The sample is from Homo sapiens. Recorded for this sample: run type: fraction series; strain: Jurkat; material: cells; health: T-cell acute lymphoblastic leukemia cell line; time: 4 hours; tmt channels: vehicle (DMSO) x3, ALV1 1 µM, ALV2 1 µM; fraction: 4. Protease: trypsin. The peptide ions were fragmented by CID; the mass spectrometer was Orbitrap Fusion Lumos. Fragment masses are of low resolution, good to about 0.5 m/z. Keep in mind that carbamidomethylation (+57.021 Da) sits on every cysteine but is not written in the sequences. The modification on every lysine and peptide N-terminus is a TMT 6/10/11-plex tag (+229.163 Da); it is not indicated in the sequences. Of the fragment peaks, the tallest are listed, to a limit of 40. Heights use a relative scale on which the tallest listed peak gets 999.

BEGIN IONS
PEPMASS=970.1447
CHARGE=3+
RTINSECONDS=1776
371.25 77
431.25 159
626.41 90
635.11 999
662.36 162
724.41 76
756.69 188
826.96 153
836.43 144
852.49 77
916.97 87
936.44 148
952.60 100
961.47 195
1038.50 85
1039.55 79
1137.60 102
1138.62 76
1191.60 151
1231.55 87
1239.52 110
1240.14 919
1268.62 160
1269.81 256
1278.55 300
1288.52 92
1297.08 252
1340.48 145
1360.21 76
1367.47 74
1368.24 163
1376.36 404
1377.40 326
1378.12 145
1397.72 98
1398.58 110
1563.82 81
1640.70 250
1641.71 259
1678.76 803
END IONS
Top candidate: SNPPVQGEVMEGADNQGAGEQGRPVR
Match confidence: 90%
Alternatives: none found
Elemental formula: C116[13C]4H195N38[15N]O43S | Precursor error: +0.9 ppm | Bonds covered: 9 of 25 | From protein: Y-box-binding protein 1 (YBX1, P67809) | Residues: 209-234 | Neutral mass: 2907.412 Da | Order not fixed by the main ion series: P3-V5, G7-E8, M10-E11, G12-R23, P24-V25
Peaks accounted for: y3+ 371.25; b2+ 431.25; y12++ or b10++ 635.11; b5+ 724.41; y24+++ 826.96; b6+ 852.49; y18++ 936.44; b17-H2O++ 961.47; b8+ 1038.50; b9+ 1137.60; b9+ M+1 1138.62; y24++ 1239.52; y12+ or b10+ 1268.62; b23++ 1269.81; y25++ 1297.08; b25++ 1367.47; b11+ 1397.72; y16+ or b14+ 1640.70